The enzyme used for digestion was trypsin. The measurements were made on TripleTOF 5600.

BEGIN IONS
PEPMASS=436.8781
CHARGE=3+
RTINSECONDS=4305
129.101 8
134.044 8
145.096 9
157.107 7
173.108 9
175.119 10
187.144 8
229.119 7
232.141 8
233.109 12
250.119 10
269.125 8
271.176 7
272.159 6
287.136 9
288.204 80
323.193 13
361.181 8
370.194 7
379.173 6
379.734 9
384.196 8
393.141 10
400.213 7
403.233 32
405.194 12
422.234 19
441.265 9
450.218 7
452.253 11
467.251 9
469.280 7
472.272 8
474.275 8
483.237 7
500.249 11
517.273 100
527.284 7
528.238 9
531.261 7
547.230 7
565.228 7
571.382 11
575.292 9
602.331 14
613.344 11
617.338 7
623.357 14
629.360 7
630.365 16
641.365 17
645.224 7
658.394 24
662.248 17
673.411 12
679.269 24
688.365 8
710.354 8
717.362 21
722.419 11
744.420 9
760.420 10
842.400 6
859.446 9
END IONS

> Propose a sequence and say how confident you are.
1) ATNYDNLNDLR	0.99

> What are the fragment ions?
y1 (175.12); y2 (288.20); y3 (403.23); y4 (517.27); y5 (630.37); b3 (287.14); b5 (565.23); b6 (679.27); y2-NH3 (271.18); y4-NH3 (500.25); y7-NH3 (842.40); b3-H2O (269.13); b6-NH3 (662.25); a2 (145.10); internal DL (229.12); internal NYD (393.14)

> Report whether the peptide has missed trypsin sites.
Missed sites: 0.

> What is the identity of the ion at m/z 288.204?
Peak at m/z 288.204, assigned y2: the last 2 residues (LR), charge 1+.